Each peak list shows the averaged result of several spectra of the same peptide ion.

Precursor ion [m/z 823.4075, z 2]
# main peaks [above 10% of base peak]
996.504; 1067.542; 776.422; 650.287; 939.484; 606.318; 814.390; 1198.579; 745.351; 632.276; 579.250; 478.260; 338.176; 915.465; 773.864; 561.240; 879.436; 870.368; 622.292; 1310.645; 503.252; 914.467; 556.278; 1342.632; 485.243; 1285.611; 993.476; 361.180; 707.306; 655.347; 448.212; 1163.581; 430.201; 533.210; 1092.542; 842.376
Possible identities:
  VGFGSMAGYGIQSMLK (near certain)
Chemical formula: C73H116N18O21S2
Calculated mass: 1644.8004 Da
Bond coverage: 11 of 15
Order not fixed by the main ion series: G10-I11, S13-K16
Peak annotations: 996.50: y(9), 1067.54: y(10), 776.42: y(7), 650.29: b(7), 939.48: y(8), 606.32: y(5), 814.39: precursor-H2O++, 1198.58: y(11), 745.35: y(14)++, 632.28: b(7)-H2O, 579.25: b(6), 478.26: y(4), 773.86: y(15)++, 561.24: b(6)-H2O, 870.37: b(9), 622.29: a(7), 1342.63: y(13), 1285.61: y(12), 361.18: b(4), 707.31: b(8), 448.21: b(5), 430.20: b(5)-H2O, 842.38: a(9)

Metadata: Species of origin: Zea mays. The data were collected using CID fragmentation.